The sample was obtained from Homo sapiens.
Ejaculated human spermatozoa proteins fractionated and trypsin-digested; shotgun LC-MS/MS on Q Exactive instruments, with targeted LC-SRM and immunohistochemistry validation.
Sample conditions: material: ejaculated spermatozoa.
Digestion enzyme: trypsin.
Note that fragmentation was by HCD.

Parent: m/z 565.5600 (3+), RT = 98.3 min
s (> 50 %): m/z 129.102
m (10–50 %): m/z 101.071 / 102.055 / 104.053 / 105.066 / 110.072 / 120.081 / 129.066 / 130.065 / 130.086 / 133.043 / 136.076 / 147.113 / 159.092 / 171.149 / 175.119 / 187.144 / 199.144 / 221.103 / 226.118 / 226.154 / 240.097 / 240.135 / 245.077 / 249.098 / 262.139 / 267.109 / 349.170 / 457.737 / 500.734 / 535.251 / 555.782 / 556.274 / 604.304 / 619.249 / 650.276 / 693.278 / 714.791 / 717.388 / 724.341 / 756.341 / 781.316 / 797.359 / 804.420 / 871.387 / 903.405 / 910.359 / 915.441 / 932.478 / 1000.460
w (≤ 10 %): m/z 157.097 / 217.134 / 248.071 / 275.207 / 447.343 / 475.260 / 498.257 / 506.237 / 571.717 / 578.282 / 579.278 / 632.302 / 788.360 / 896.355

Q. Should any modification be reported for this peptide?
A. Yes, it carries carbamidomethylation on C6.

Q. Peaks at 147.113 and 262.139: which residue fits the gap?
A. The spacing comes out at 115.026. That corresponds to aspartate (D), residue mass 115.027.

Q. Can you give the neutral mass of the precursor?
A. Applying (m/z − 1.00728) × 3 yields 1693.658 Da.

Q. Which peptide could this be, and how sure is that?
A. EHKETC[+57.0215]EMDWSDK (very likely)

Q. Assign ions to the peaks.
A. {"y1": 147.11, "y2": 262.14, "y3": 349.17, "y4": 535.25, "y5": 650.28, "y6": 781.32, "y7": 910.36, "y11(2+)": 714.79, "b2": 267.11, "y1-18": 129.10, "y1-17": 130.09, "b2-18": 249.10, "b4-18": 506.24, "b7-18": 896.36, "b9-18(2+)": 571.72, "a1": 102.06, "immonium M": 104.05, "immonium H": 110.07, "immonium C(cam)": 133.04, "immonium W": 159.09}

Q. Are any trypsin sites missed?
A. No cut occurred after K3, so the count is 1.